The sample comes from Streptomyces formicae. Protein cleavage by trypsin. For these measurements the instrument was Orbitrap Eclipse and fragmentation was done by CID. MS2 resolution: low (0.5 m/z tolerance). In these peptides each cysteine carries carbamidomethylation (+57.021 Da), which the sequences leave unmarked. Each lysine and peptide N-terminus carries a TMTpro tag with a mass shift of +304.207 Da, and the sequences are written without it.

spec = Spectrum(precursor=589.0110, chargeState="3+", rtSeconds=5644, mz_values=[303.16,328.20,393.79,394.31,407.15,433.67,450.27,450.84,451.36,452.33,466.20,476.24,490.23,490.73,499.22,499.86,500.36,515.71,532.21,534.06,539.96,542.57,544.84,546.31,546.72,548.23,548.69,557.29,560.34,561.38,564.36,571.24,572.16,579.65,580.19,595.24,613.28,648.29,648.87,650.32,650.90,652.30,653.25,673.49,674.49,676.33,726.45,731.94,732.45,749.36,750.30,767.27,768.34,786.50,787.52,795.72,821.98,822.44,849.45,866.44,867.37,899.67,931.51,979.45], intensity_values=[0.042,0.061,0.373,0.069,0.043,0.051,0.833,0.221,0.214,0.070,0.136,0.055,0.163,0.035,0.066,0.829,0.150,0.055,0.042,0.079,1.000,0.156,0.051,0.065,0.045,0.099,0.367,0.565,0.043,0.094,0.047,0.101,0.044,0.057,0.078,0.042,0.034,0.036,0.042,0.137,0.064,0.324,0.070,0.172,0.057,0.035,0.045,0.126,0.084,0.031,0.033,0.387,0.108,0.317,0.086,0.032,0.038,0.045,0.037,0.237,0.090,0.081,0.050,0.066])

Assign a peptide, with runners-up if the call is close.
ALALIIVDGEYQR
How sure: 99%

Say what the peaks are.
303.16 y2, 466.20 y3, 595.24 y4, 652.30 y5, 767.27 y6, 866.44 y7, 433.67 y7++, 979.45 y8, 490.23 y8++, 546.72 y9++, 560.34 b3, 673.49 b4, 786.50 b5, 393.79 b5++, 899.67 b6, 450.27 b6++, 499.86 b7++, 557.29 b8++, 650.32 b10++, 731.94 b11++, 750.30 y6-NH3, 653.25 y5 13C, 674.49 b4 13C, 768.34 y6 13C, 787.52 b5 13C, 867.37 y7 13C

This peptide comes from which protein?
Secreted protein (KY5_7263c, A0A291QKQ3), residues 272 to 284.

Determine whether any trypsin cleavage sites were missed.
There are none.

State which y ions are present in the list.
y2, y3, y4, y5, y6, y7, y8 and y9.